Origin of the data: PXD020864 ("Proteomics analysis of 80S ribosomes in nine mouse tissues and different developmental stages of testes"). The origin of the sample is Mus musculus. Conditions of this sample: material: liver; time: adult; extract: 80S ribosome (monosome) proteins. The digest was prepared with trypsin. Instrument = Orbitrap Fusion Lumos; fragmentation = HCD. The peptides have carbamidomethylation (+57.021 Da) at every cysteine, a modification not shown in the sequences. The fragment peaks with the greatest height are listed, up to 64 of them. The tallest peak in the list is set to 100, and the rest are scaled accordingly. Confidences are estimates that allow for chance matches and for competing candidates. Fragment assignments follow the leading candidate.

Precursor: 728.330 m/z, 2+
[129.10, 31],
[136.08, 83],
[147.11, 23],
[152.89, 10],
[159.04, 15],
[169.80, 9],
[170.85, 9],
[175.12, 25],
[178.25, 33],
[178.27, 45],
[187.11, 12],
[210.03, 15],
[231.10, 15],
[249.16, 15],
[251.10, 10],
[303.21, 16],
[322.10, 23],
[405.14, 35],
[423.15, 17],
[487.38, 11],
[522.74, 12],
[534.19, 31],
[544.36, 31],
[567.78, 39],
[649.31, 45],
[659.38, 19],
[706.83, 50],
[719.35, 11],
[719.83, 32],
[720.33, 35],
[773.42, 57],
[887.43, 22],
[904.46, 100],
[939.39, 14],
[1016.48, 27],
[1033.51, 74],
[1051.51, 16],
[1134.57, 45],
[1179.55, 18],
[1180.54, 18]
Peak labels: 136.08: imm. Y; 159.04: b1+; 175.12: y1+; 231.10: TE internal; 303.21: y2+; 322.10: b2+; 405.14: b3-H2O+; 423.15: b3+; 534.19: b4-H2O+; 544.36: y4+; 567.78: y9++; 649.31: y10++; 659.38: y5+; 773.42: y6+; 887.43: y7-NH3+; 904.46: y7+; 1016.48: y8-NH3+; 1033.51: y8+; 1134.57: y9+
Leading candidate: (carb)-DYTEMNDLQKR
Reliability: fairly high, 85%
Alternative assignments: none in contention
Modifications: carbamylation on the N-terminus
Elemental formula: C59H94N18O23S
Calculated mass: 1454.6460 Da
Matched intensity: 63%
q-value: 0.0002
Taxon: Mus musculus